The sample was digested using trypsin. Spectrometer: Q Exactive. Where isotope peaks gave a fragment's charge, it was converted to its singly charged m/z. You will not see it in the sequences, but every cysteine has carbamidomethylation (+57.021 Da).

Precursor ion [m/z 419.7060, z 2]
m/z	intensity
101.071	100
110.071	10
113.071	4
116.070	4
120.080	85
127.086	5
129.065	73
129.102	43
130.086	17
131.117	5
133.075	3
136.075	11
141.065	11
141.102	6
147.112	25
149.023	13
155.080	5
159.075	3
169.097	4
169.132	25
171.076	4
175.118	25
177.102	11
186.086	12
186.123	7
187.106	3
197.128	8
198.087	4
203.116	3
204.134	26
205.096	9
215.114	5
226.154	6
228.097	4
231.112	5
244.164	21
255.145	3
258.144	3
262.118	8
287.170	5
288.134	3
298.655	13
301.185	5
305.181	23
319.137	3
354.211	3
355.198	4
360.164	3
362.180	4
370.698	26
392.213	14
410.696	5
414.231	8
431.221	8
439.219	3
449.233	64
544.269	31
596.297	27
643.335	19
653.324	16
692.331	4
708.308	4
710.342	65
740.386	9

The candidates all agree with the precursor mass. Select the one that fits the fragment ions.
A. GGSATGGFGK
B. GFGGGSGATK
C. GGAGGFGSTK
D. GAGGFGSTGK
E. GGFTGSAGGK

The answer is D, GAGGFGSTGK. Number of matched b and y ions: 2 for A, 4 for B, 6 for C, 11 for D and 3 for E.

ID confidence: high
Fragment ions: 101.071 -> a2, 120.080 -> F immonium, 129.065 -> b2, 129.102 -> y1-H2O, 130.086 -> y1-NH3, 141.065 -> int TG-H2O, 147.112 -> y1, 159.075 -> int TG, 177.102 -> int GF-CO, 186.086 -> b3, 186.123 -> y2-H2O, 187.106 -> y2-NH3, 204.134 -> y2, 205.096 -> int GF, 262.118 -> int GGF, 287.170 -> y3-H2O, 298.655 -> y6(2+), 305.181 -> y3, 319.137 -> int GGFG, 392.213 -> y4, 410.696 -> parent-H2O(2+), 431.221 -> y5-H2O, 449.233 -> y5, 596.297 -> y6, 653.324 -> y7, 692.331 -> y8-H2O, 710.342 -> y8